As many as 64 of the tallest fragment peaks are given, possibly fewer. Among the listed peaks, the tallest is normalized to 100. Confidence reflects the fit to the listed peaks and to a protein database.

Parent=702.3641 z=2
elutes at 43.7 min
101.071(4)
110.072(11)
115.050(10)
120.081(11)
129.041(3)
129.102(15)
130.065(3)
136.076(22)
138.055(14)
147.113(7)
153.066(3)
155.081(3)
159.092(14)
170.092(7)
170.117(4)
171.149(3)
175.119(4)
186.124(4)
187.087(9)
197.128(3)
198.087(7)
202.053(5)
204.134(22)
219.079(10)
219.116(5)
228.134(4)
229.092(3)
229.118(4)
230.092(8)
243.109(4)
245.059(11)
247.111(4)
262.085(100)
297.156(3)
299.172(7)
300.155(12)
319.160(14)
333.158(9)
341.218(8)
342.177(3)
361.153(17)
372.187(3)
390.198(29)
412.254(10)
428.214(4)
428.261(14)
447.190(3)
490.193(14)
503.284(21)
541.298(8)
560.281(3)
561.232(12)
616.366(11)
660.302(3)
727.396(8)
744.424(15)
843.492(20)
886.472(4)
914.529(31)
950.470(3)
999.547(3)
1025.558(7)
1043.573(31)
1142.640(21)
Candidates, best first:
1. [+43.0058]-AM[+15.9949]VEAVQLIADGK (0.90)
Modifications: carbamylation on the N-terminus and oxidation on M2; Formula: C59H102N16O21S; Calculated mass: 1402.7126 Da; Explained intensity: 72%; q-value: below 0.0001; Protein match: Mitochondrial 10-formyltetrahydrofolate dehydrogenase (Aldh1l2, Q8K009); Neutral mass: 1402.714 Da; Residues the ladder does not order: none
What each peak is: imm. Q = 101.071; b1 = 115.050; y1-H2O = 129.102; y1 = 147.113; y2-H2O = 186.124; b2-CH4SO = 198.087; y2 = 204.134; int. M[+15.9949]V-CO = 219.116; int. VQ = 228.134; int. VE = 229.118; int. M[+15.9949]V = 247.111; b2 = 262.085; b3-CH4SO = 297.156; int. AVQ = 299.172; int. VEA = 300.155; y3 = 319.160; a3 = 333.158; int. VQL = 341.218; b3 = 361.153; y4-H2O = 372.187; y4 = 390.198; int. AVQL = 412.254; int. EAVQ = 428.214; int. M[+15.9949]VEA = 447.190; b4 = 490.193; y5 = 503.284; b5 = 561.232; y6 = 616.366; b6 = 660.302; y7-NH3 = 727.396; y7 = 744.424; y8 = 843.492; y9 = 914.529; y10-H2O = 1025.558; y10 = 1043.573; y11 = 1142.640

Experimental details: Sample source (organism): Mus musculus. Sample conditions: strain: NIH3T3; material: cell lysate; extract: biotinylated 20(S)-hydroxycholesterol probe pulldown. The digesting enzyme was trypsin. Fragmentation: HCD.